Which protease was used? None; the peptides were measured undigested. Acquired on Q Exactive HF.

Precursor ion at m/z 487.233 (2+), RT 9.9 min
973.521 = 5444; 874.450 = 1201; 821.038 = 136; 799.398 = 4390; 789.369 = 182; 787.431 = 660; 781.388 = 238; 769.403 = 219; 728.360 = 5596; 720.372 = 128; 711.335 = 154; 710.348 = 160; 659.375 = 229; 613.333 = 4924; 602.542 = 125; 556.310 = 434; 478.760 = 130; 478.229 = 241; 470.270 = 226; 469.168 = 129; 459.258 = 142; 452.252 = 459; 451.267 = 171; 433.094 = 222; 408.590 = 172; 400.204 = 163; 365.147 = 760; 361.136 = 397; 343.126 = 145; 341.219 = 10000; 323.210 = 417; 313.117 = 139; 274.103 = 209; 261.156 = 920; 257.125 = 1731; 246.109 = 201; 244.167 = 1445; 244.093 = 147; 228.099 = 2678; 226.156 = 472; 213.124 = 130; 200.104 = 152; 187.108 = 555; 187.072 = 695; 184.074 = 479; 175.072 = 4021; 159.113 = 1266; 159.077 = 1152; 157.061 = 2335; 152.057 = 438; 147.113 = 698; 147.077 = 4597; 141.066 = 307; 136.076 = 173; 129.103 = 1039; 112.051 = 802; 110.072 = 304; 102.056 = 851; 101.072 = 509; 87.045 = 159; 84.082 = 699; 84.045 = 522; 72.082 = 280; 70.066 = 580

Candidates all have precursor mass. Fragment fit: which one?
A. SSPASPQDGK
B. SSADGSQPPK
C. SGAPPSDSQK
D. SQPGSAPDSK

Result: B, SSADGSQPPK. Looking at matched b and y ions, we get 4 for A, 11 for B, 1 for C and 1 for D.

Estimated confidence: confident
What each peak is: 70.066: imm P | 84.045: imm Q-NH3 | 84.082: imm K-NH3 | 101.072: imm Q | 129.103: y1-H2O | 141.066: int. SA-H2O | 147.077: a2 | 147.113: y1 | 157.061: b2-H2O | 159.077: int. SA | 175.072: b2 | 187.072: int. AD | 226.156: y2-H2O | 228.099: b3-H2O | 244.093: int. ADG | 244.167: y2 | 246.109: b3 | 274.103: int. SAD | 323.210: y3-H2O | 341.219: y3 | 343.126: b4-H2O | 361.136: b4 | 400.204: y8++ | 451.267: y4-H2O | 452.252: y4-NH3 | 478.229: precursor-H2O++ | 556.310: y5 | 613.333: y6 | 710.348: y7-H2O | 711.335: y7-NH3 | 728.360: y7 | 781.388: y8-H2O | 799.398: y8